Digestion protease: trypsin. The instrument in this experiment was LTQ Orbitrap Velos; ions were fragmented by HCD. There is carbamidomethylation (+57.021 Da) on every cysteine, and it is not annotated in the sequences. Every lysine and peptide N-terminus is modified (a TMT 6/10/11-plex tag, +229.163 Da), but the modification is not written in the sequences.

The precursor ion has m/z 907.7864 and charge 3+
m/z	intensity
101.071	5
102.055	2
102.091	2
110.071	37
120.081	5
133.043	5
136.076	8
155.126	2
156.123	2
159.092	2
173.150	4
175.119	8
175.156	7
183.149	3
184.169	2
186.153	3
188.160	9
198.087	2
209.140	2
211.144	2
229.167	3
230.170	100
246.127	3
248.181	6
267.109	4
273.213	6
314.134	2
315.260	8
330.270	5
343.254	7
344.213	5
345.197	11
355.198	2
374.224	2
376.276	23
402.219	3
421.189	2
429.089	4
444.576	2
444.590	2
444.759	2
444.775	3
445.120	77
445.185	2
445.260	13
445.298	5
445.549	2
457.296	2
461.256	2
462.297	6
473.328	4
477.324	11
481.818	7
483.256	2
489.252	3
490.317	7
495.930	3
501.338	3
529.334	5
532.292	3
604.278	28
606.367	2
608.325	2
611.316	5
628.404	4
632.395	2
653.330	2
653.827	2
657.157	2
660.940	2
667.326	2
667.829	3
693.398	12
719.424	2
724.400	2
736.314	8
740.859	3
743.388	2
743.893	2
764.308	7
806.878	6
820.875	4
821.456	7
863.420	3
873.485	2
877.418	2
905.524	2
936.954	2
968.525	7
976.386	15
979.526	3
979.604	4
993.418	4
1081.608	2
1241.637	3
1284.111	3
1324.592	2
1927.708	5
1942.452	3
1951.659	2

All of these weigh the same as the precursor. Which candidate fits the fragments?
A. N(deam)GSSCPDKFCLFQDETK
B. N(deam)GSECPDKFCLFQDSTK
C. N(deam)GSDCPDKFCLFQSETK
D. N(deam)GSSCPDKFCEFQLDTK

Which one? C, N(deam)GSDCPDKFCLFQSETK.

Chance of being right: 0.98
Explained peaks: y1 = 376.276, y2 = 477.324, y3 = 606.367, y4 = 693.398, y5 = 821.456, y6 = 968.525, y7 = 1081.608, y8 = 1241.637, y10^2 = 873.485, y12^2 = 979.526, b1 = 345.197, b2 = 402.219, b3 = 489.252, b4 = 604.278, b5 = 764.308, b7 = 976.386, b8^2 = 667.326, b9^2 = 740.859, b10^2 = 820.875, b11^2 = 877.418, a2 = 374.224, a3 = 461.256, a5 = 736.314, internal FCL = 421.189, immonium Q = 101.071, immonium E = 102.055, immonium F = 120.081, immonium C(cam) = 133.043, whole tag = 230.170, b8^2 13C = 667.829